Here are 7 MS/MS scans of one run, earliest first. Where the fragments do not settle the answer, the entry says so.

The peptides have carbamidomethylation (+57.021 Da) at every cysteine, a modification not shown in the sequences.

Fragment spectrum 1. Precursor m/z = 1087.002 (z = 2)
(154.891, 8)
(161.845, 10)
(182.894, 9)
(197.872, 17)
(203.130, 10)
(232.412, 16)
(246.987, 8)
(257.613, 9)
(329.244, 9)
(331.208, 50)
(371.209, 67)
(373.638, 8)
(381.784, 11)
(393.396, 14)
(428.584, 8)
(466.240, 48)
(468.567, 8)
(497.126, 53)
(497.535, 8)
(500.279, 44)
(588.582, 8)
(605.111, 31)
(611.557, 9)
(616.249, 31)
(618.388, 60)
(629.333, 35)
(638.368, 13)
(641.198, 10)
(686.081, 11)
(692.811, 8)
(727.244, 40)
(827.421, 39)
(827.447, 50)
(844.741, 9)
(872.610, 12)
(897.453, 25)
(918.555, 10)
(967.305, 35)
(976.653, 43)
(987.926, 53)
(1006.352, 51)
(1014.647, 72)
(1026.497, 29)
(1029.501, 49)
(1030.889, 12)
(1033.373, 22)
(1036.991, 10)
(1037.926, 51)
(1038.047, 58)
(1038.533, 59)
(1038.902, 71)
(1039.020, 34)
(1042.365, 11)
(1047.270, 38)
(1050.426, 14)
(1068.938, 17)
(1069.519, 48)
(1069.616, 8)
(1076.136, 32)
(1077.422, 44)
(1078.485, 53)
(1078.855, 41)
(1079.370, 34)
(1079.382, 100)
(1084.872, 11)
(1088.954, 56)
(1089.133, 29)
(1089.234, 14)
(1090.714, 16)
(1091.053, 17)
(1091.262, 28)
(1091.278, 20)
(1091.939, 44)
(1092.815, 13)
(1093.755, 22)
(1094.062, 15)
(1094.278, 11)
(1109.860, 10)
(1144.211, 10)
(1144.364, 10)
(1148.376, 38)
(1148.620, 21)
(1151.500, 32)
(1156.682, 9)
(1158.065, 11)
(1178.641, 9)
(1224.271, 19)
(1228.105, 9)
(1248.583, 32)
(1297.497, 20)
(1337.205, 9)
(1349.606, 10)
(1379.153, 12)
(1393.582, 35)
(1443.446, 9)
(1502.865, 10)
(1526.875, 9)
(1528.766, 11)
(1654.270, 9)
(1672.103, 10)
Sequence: NQKPS[Phospho]QVN[Deamidated]GAPGSPTEPAGQK
Reliability: 30%
Measured neutral mass: 2171.989 Da
Peak identities:
ion	m/z
b(3)	371.209
y(5)	500.279
y(6)	629.333
y(8)	827.421
prec-NH3^2	1078.485
b(13)-H3PO4	1248.583

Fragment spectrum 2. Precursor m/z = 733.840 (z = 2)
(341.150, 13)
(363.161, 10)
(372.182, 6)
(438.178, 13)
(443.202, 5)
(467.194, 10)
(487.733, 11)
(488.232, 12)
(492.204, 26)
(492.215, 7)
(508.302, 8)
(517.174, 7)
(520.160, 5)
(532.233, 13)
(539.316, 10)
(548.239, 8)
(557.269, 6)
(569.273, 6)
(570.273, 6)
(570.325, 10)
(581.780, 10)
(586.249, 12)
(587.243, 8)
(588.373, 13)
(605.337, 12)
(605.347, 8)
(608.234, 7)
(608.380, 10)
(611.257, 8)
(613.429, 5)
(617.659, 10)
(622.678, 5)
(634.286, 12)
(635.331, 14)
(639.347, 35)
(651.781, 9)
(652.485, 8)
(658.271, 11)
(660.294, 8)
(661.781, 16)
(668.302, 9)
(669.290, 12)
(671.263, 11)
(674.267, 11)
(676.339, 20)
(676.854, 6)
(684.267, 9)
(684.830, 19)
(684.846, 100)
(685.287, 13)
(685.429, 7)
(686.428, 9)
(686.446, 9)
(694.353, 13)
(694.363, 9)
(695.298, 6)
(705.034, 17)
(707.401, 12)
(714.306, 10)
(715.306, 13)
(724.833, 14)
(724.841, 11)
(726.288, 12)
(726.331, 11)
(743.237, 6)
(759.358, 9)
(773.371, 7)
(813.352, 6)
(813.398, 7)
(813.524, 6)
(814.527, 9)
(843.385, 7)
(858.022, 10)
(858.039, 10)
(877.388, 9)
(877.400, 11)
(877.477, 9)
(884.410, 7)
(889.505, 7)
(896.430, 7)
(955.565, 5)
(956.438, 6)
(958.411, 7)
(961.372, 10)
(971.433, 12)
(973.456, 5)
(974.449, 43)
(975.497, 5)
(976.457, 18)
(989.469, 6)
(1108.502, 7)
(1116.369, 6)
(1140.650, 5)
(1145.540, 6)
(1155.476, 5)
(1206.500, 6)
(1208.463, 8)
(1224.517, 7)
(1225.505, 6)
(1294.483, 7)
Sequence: unknown
Measured neutral mass: 1465.665 Da

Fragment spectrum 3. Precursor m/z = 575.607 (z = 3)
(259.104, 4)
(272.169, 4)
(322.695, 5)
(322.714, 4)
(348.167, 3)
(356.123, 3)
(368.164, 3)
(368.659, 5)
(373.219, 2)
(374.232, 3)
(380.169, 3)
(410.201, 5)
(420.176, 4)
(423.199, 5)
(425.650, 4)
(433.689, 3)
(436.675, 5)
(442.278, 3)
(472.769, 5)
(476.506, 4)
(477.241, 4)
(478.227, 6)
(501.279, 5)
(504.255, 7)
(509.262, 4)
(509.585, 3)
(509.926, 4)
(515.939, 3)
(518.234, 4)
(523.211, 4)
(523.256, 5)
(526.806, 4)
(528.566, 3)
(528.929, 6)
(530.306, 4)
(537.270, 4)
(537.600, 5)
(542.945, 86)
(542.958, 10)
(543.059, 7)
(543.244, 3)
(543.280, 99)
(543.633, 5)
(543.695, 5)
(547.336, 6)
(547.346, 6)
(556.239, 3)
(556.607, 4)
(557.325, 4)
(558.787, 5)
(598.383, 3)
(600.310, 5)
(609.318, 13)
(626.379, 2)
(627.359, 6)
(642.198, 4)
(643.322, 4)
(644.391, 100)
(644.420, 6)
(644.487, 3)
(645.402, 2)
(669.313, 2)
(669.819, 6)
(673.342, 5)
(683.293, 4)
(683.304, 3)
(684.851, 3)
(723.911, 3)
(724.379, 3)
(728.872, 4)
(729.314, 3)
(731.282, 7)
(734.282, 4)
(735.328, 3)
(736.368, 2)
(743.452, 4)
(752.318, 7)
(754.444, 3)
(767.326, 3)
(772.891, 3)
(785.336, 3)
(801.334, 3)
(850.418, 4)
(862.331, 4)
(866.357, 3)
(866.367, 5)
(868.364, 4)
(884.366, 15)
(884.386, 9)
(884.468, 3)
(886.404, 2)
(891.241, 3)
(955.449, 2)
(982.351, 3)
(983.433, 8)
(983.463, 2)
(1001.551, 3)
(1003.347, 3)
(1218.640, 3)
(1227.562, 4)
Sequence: T[Phospho]PTQTN[Deamidated]GSNVPFKPR
Reliability: 75%
Measured neutral mass: 1723.799 Da
Peak identities:
ion	m/z
GSN internal	259.104
y(2)	272.169
y(5)^2	322.695
b(4)-H3PO4	410.201
y(8)^2	472.769
y(9)^2	501.279
y(4)-NH3	530.306
prec-H3PO4^3	542.945
PTQTN[Deamidated] internal	543.244
y(4)	547.336
y(10)^2	558.787
y(11)-H2O^2	600.310
y(11)^2	609.318
y(5)-NH3	627.359
y(5)	644.391
y(12)^2	673.342
b(7)-H3PO4	683.304
y(6)	743.452
b(14)-NH3^2	767.326
b(9)-H3PO4	884.366
b(9)	982.351
b(10)-H3PO4	983.433
y(9)	1001.551
b(12)-H3PO4	1227.562

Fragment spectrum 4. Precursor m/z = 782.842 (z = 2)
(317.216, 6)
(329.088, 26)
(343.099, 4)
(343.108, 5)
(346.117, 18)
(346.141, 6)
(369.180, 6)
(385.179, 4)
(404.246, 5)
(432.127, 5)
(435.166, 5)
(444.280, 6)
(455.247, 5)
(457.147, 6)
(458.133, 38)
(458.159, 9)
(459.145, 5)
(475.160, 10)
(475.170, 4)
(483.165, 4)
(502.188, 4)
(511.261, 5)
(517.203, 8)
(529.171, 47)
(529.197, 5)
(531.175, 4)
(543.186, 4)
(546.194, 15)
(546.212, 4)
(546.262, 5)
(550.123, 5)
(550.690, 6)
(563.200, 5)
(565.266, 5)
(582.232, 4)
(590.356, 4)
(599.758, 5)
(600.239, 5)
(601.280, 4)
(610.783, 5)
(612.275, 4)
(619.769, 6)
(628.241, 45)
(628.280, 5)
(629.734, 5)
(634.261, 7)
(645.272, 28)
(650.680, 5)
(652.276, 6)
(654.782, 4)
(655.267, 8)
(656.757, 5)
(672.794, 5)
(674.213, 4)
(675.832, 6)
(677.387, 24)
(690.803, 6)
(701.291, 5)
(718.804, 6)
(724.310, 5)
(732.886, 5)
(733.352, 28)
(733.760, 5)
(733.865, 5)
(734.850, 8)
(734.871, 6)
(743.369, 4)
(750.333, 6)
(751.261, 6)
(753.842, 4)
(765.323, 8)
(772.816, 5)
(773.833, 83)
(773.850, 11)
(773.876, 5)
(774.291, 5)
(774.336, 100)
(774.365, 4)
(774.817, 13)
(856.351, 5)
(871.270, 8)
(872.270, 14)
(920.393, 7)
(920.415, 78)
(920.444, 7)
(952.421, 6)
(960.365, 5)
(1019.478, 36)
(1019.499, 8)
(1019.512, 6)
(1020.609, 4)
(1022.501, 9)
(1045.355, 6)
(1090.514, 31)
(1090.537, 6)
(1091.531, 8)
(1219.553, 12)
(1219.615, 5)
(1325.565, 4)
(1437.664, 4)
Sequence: QGCEAVY[Phospho]SSVSGLK
Reliability: 99%
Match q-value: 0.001 | Measured neutral mass: 1563.669 Da
Peak identities:
ion	m/z
y(3)	317.216
b(3)-NH3	329.088
b(3)	346.117
y(4)	404.246
b(4)-H2O	457.147
b(4)-NH3	458.133
b(4)	475.160
b(5)-NH3	529.171
EAVY[Phospho] internal	543.186
b(5)	546.194
y(6)	590.356
y(11)-H2O^2	601.280
b(6)-NH3	628.241
b(6)	645.272
y(7)	677.387
y(13)^2	718.804
prec-H3PO4^2	733.865
prec-H2O^2	773.833
prec-NH3^2	774.336
b(7)-NH3	871.270
y(8)	920.415
y(9)	1019.478
y(10)	1090.514
y(11)	1219.553

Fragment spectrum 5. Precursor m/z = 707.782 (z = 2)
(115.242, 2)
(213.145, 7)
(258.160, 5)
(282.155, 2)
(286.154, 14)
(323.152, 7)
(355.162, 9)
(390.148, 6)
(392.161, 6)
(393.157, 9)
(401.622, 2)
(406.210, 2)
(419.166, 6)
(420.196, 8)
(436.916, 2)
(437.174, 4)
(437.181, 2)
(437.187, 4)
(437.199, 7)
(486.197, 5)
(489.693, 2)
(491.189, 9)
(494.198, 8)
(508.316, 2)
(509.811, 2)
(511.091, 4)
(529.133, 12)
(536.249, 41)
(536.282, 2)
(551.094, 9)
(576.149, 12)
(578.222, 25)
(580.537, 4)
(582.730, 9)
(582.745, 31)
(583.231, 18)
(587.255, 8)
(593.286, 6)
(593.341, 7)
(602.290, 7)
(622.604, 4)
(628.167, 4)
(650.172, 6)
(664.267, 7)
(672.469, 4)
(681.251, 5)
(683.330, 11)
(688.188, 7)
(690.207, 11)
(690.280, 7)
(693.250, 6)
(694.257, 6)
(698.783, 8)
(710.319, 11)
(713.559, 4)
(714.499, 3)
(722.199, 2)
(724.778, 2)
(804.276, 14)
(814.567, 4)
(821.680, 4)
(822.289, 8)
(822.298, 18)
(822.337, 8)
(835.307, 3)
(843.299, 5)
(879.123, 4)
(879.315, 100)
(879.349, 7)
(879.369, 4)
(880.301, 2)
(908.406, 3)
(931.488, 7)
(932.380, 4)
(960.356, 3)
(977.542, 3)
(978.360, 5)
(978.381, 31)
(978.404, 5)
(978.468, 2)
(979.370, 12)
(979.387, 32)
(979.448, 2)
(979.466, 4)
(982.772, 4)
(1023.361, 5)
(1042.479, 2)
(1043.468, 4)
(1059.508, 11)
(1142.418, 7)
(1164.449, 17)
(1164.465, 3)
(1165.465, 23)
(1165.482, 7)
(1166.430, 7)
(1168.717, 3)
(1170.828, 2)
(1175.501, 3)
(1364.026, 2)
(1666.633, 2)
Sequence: SYWVGEDSTY[Phospho]K
Reliability: 99%
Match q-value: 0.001 | Measured neutral mass: 1413.549 Da
Peak identities:
ion	m/z
y(2)	390.148
b(3)-H2O	419.166
b(3)	437.181
y(8)^2	489.693
y(3)	491.189
b(4)	536.249
y(4)	578.222
y(9)^2	582.730
y(10)^2	664.267
y(5)	693.250
prec-H2O^2	698.783
y(6)-H2O	804.276
y(6)	822.289
y(7)	879.315
y(8)-H2O	960.356
y(8)	978.381
y(9)	1164.465

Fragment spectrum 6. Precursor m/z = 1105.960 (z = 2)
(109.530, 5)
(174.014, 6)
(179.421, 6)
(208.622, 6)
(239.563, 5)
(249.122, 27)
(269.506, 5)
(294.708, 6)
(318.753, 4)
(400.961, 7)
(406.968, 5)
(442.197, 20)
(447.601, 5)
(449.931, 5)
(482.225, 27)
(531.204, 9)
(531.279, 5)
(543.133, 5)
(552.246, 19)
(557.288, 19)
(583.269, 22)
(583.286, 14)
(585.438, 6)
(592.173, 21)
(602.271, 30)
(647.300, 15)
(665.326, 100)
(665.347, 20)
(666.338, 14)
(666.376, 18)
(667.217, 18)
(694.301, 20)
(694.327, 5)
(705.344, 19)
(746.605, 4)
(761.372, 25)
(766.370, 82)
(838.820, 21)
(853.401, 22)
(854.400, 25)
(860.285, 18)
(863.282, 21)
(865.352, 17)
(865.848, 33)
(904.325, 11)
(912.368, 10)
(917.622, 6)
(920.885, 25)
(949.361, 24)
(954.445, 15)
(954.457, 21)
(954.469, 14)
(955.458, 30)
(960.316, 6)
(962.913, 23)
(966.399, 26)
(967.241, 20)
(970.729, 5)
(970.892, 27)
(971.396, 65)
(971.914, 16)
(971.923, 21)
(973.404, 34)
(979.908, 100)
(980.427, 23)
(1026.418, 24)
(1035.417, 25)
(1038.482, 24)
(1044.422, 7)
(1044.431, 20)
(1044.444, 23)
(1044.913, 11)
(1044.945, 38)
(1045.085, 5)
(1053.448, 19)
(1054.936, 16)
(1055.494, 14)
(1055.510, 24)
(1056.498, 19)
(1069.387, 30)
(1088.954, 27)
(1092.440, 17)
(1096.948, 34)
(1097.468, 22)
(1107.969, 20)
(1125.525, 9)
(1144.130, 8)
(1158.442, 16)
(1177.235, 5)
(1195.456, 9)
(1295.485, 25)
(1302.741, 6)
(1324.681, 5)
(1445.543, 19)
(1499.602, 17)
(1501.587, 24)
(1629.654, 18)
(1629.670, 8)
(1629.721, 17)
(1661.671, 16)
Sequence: HGDEIITSTTSNY[Phospho]ETQTFS
Reliability: 90%
Other candidates: HGDEIITSTTS[Phospho]NYETQTFS (5%)
The site of the modification is ambiguous.
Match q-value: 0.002 | Measured neutral mass: 2209.905 Da
Peak identities (first sequence):
ion	m/z
y(4)	482.225
b(5)	552.246
y(5)	583.269
b(6)	665.326
y(6)-H2O	694.301
b(7)	766.370
b(8)	853.401
b(15)^2	865.352
b(15)^2 iso1	865.848
b(16)-NH3^2	920.885
b(9)	954.457
b(17)-H2O^2	970.892
b(17)-NH3^2	971.396
b(17)^2	979.908
b(18)-H2O^2	1044.431
b(18)-NH3^2	1044.913
b(18)^2	1053.448
b(10)	1055.494
y(8)	1069.387
prec-H2O^2	1096.948
prec-NH3^2	1097.468
y(12)	1445.543
b(13)	1499.602

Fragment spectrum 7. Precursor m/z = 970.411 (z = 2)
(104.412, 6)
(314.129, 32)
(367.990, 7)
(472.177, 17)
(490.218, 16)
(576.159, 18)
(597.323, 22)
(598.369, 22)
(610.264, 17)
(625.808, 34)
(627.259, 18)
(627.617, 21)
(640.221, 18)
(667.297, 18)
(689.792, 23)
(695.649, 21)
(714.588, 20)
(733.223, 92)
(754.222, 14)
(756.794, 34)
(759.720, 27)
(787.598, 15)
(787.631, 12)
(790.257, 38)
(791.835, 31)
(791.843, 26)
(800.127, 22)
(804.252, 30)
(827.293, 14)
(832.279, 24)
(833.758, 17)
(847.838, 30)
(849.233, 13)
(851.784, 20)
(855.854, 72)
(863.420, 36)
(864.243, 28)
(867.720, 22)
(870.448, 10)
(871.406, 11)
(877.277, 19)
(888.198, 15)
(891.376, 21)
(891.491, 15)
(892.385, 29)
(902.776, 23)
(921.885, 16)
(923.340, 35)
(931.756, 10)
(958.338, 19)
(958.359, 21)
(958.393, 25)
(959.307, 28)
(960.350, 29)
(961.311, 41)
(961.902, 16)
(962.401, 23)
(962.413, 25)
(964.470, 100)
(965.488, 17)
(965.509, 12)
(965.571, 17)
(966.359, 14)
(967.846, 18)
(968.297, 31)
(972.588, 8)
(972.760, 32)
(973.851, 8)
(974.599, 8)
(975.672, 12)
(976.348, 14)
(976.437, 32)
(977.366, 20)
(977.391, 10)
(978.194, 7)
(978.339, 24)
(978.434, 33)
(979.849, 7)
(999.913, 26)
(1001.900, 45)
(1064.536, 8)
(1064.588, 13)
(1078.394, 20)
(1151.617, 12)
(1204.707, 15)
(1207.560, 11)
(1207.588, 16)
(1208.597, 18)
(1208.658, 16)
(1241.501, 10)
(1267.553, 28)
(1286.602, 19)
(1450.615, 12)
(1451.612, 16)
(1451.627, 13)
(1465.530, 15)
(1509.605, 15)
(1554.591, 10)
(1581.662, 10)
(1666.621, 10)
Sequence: SAAEMY[Phospho]GSVTEHPSPSPL
Reliability: 99%
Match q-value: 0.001 | Measured neutral mass: 1938.807 Da
Peak identities:
ion	m/z
y(6)	597.323
b(6)	733.223
y(15)^2	855.854
y(8)	863.420
b(8)	877.277
y(16)^2	891.376
b(9)-H2O	958.338
prec-NH3^2	961.902
prec-NH3^2 iso1	962.401
y(9)	964.470
b(9)	976.348
y(12)	1207.588
y(12) iso1	1208.597
y(13)	1450.615
y(13) iso1	1451.612
y(13) iso1	1451.627
y(14)	1581.662

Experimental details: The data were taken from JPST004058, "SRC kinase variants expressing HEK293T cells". Species: Homo sapiens. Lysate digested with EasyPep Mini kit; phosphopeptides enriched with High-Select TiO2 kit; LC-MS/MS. Recorded for this sample: strain: HEK293T; material: cell lysate; extract: TiO2 phosphopeptide enrichment. The sample was digested using trypsin.